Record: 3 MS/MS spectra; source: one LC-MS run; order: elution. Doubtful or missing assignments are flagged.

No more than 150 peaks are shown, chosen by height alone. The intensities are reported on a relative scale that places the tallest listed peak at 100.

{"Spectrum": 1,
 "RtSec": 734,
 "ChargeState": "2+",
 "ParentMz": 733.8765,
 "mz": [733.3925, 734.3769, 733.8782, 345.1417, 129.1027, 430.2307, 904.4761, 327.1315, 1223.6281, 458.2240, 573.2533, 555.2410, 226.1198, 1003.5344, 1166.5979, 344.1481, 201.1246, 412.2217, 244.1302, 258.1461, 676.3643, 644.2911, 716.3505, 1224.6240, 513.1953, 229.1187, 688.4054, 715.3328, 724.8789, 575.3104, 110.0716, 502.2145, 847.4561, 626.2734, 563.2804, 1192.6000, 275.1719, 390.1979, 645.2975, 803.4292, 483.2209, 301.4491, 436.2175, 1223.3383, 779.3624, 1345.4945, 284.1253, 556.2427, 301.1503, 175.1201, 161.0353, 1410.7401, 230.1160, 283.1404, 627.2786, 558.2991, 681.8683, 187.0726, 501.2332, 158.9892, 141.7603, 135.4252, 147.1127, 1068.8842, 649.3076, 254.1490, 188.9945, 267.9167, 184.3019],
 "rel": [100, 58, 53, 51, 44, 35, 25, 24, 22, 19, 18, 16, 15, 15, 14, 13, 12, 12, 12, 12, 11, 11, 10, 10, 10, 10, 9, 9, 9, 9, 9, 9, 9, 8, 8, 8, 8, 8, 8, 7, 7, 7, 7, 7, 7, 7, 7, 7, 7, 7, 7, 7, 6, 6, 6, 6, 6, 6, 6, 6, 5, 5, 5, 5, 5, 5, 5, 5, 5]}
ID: DKGYVTDIK[Carbamidomethyl]DQK (more likely than not)
Neutral mass: 1465.738 Da
Fragment matches: y1 +K (147.1127) | y2 +Q (275.1719) | y3 +D (390.1979) | y4 +K[Carbamidomethyl] (575.3104) | y5 +I (688.4054) | y6 +D (803.4292) | y7 +T (904.4761) | y8 +V (1003.5344) | y9 +Y (1166.5979) | y10 +G (1223.6281) | y11++ +K (676.3643) | b2 +DK (244.1302) | b3 +G (301.1503) | b5 +YV (563.2804) | b7 +TD (779.3624) | b10 +IK[Carbamidomethyl]D (1192.6000) | y1-H2O (129.1027) | y2-NH3 (258.1461) | y4-NH3 (558.2991) | b2-H2O (226.1198) | b3-H2O (283.1404) | b3-NH3 (284.1253) | precursor-H2O++ (724.8789) | precursor++ (733.8782) | precursor++ isotope (734.3769) | y10 isotope (1224.6240)

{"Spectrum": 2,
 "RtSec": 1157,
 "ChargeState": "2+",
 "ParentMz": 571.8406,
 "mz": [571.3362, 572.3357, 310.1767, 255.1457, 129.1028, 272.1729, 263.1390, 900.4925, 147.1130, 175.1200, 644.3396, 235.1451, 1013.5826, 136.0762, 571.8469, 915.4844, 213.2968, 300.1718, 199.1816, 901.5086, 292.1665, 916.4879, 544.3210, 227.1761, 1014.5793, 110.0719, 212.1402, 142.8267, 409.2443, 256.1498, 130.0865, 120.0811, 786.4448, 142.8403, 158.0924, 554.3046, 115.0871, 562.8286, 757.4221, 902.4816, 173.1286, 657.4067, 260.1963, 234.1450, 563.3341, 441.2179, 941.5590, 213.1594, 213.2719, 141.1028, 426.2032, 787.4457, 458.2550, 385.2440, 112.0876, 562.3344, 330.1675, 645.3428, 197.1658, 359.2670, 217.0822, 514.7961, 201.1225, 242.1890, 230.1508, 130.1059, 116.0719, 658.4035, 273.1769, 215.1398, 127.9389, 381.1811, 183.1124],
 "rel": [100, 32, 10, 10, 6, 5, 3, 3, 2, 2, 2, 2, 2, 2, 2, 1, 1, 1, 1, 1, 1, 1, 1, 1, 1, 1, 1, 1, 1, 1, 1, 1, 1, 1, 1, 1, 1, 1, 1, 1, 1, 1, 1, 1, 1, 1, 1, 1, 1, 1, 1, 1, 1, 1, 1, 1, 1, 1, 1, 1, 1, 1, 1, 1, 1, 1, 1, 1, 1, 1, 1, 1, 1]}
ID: KLNEILQQR picked at isotope +1 (highly likely)
Calculated mass: 1140.6615 Da | Explained intensity: 52% | Neutral mass: 1141.667 Da (M+1 peak)
Fragment matches: y1 +R (175.1200) | y4 +LQQ (544.3210) | y5 +I (657.4067) | y6 +E (786.4448) | y7 +N (900.4925) | y8 +L (1013.5826) | b2 +KL (242.1890) | y1-NH3 (158.0924) | precursor-H2O++ (562.3344) | precursor-NH3++ (562.8286) | precursor++ (571.3362) | imm. R-NH3 (112.0876) | precursor-NH3++ isotope (563.3341) | y6 isotope (787.4457) | y8 isotope (1014.5793)

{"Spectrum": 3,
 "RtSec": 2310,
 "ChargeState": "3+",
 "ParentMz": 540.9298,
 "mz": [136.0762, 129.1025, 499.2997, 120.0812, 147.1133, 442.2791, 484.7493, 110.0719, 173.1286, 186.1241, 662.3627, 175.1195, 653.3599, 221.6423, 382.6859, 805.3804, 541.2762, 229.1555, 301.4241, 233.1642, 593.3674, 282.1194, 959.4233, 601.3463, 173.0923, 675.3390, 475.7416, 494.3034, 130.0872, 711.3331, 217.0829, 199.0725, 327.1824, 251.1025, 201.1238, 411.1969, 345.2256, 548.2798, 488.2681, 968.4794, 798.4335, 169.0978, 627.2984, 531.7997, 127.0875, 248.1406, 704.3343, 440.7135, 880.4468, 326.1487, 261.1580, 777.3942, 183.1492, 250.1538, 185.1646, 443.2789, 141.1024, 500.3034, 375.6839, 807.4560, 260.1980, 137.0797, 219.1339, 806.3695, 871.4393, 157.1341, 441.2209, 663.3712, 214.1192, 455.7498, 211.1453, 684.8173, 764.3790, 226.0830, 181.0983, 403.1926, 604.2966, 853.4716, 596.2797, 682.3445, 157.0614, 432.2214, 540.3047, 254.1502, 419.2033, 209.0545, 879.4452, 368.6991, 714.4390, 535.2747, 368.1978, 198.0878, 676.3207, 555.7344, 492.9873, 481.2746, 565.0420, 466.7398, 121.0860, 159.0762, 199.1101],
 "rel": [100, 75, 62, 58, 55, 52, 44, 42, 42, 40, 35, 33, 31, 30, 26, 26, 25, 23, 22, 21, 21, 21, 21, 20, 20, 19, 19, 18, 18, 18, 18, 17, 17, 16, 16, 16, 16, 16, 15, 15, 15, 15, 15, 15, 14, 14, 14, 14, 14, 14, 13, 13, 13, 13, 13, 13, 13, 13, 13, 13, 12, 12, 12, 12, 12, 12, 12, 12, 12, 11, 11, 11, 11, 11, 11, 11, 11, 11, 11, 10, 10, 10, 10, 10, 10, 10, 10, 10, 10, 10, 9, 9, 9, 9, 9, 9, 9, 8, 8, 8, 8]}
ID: NVSH[Carbamidomethyl]TFTDYGPGLR (more likely than not)
Neutral mass: 1619.768 Da
Fragment matches: y1 +R (175.1195) | y3 +GL (345.2256) | y4 +P (442.2791) | y4++ (221.6423) | y5 +G (499.2997) | y5++ (250.1538) | y6 +Y (662.3627) | y7 +D (777.3942) | y12++ (704.3343) | b2 +NV (214.1192) | b5 +SH[Carbamidomethyl]T (596.2797) | b8 +FTD (959.4233) | a2 (186.1241) | imm. H (110.0719) | imm. F (120.0812) | imm. Y (136.0762) | imm. F isotope (121.0860) | imm. Y isotope (137.0797) | y4 isotope (443.2789) | y5 isotope (500.3034) | y6 isotope (663.3712)

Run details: The analysed material came from Danio rerio. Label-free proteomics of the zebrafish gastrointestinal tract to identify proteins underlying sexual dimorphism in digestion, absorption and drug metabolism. The sample: material: gastrointestinal tract. Proteins were proteolysed with trypsin. Mass spectrometer: Q Exactive HF. Fragmentation method: HCD.